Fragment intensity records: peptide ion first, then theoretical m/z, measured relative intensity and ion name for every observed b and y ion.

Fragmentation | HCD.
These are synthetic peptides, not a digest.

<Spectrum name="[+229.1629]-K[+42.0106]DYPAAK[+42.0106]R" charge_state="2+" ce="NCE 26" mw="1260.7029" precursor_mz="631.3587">
<masses>175.12 345.22 388.21 400.28 416.26 423.73 487.30 515.30 544.30 584.35 678.37 747.41 846.46 862.44 917.49 1087.60</masses>
<heights>41 2 2 25 2 1 3 100 2 20 25 72 7 15 14 15</heights>
<label>"y1" "y2" "b4++" "b1" "y3" "b5++" "y4" "b2" "b7++" "y5" "b3" "y6" "b5" "y7" "b6" "b7"</label>
</Spectrum>

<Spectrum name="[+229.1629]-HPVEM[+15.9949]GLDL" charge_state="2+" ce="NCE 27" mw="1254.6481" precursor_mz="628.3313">
<masses>132.10 247.13 346.70 360.21 367.23 417.23 420.22 448.73 505.27 562.78 564.27 692.39 693.31 839.43 889.43 896.45 1009.53 1124.56</masses>
<heights>2 12 4 1 21 3 19 79 23 100 3 13 1 5 4 8 6 2</heights>
<label>"y1" "y2" "b4++" "y3" "b1" "y4" "b5++" "b6++" "b7++" "b8++" "y5" "b4" "y6" "b5" "y8" "b6" "b7" "b8"</label>
</Spectrum>

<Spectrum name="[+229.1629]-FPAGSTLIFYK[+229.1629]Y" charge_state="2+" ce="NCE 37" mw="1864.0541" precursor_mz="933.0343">
<masses>377.24 474.29 539.34 545.33 602.35 689.38 696.39 702.40 744.92 790.43 842.50 849.47 903.51 962.55 1016.60 1075.64 1163.67 1176.69 1263.72 1320.74 1326.73 1391.78 1488.83</masses>
<heights>100 6 34 10 9 9 2 40 3 20 10 55 30 22 24 9 13 7 5 8 7 4 34</heights>
<label>"b1" "b2" "y2" "b3" "b4" "b5" "y10++" "y3" "y11++" "b6" "b11++" "y4" "b7" "y5" "b8" "y6" "b9" "y7" "y8" "y9" "b10" "y10" "y11"</label>
</Spectrum>

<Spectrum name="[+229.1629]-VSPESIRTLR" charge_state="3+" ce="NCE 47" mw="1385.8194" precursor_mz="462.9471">
<masses>175.12 273.18 288.20 329.24 329.72 373.24 389.25 416.27 486.29 499.80 513.32 529.80 642.37 842.48 998.58</masses>
<heights>58 1 9 45 3 12 18 100 9 4 1 9 13 1 1</heights>
<label>"y1" "y4++" "y2" "b1" "y5++" "y6++" "y3" "b2" "y8++" "b7++" "b3" "y9++" "b4" "b6" "b7"</label>
</Spectrum>

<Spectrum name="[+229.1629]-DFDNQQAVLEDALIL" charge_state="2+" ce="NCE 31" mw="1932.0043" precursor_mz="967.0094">
<masses>245.19 492.27 607.29 721.34 849.39 977.45 1048.49 1147.56 1260.64 1389.68 1504.71 1575.75</masses>
<heights>9 3 15 9 24 35 82 100 21 3 6 6</heights>
<label>"y2" "b2" "b3" "b4" "b5" "b6" "b7" "b8" "b9" "b10" "b11" "b12"</label>
</Spectrum>

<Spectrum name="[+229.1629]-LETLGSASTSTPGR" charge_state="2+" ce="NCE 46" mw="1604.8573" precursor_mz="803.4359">
<masses>175.12 232.14 329.19 343.25 430.24 472.30 517.27 573.34 618.32 686.43 705.35 743.45 776.39 830.48 863.42 901.52 920.44 988.55 1033.53 1134.57 1263.62</masses>
<heights>81 5 70 76 11 100 12 81 8 27 4 44 4 36 4 9 11 7 5 8 4</heights>
<label>"y1" "y2" "y3" "b1" "y4" "b2" "y5" "b3" "y6" "b4" "y7" "b5" "y8" "b6" "y9" "b7" "y10" "b8" "y11" "y12" "y13"</label>
</Spectrum>

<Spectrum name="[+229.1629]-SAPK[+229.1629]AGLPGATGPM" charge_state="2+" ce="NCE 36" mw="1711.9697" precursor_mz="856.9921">
<masses>150.06 247.11 304.13 317.20 388.24 405.18 476.22 542.35 590.88 619.39 630.29 654.91 705.43 733.94 743.38 782.47 842.55 913.59 970.61 1083.69 1237.77 1308.80 1325.74 1409.85 1466.87</masses>
<heights>2 98 24 20 33 9 3 100 8 61 50 65 52 42 3 3 13 14 32 39 6 6 3 2 2</heights>
<label>"y1" "y2" "y3" "b1" "b2" "y4" "y5" "b7++" "b8++" "b9++" "y7" "b10++" "b11++" "b12++" "y8" "b13++" "b4" "b5" "b6" "b7" "b9" "b10" "y12" "b11" "b12"</label>
</Spectrum>

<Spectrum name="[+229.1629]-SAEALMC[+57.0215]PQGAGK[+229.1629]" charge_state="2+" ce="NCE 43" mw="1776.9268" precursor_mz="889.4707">
<masses>317.20 376.28 388.24 433.30 504.33 517.28 561.36 588.32 689.41 701.40 786.47 832.44 946.50 992.47 1077.54 1190.62</masses>
<heights>37 27 32 30 13 100 28 95 5 52 28 17 7 7 2 1</heights>
<label>"b1" "y1" "b2" "y2" "y3" "b3" "y4" "b4" "y5" "b5" "y6" "b6" "y7" "b7" "y8" "y9"</label>
</Spectrum>

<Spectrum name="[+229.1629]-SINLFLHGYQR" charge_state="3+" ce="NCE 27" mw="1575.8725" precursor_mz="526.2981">
<masses>175.12 303.18 330.66 387.21 430.29 460.74 466.24 517.28 523.26 527.82 544.33 556.33 637.86 657.41 660.32 701.89 773.41 804.48 917.57 920.47</masses>
<heights>11 4 100 25 4 11 7 9 99 36 43 14 5 75 94 10 31 62 45 9</heights>
<label>"y1" "y2" "y5++" "y6++" "b2" "y7++" "y3" "y8++" "y4" "b7++" "b3" "b8++" "b9++" "b4" "y5" "b10++" "y6" "b5" "b6" "y7"</label>
</Spectrum>

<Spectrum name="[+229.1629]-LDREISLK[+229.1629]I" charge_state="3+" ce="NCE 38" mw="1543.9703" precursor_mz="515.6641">
<masses>132.10 307.69 343.25 372.22 428.76 458.28 489.36 528.82 544.36 601.87 602.44 689.48 802.56 931.60 1056.63</masses>
<heights>13 44 24 33 10 75 100 12 82 20 38 89 23 16 9</heights>
<label>"y1" "b3++" "b1" "b4++" "b5++" "b2" "y2" "b7++" "y7++" "y8++" "y3" "y4" "y5" "y6" "b7"</label>
</Spectrum>

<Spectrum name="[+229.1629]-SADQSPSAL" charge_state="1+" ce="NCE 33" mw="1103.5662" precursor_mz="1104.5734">
<masses>317.20 387.22 388.24 474.26 503.27 631.32 718.36 815.41 902.44 973.48</masses>
<heights>12 11 13 3 100 56 77 3 13 15</heights>
<label>"b1" "y4" "b2" "y5" "b3" "b4" "b5" "b6" "b7" "b8"</label>
</Spectrum>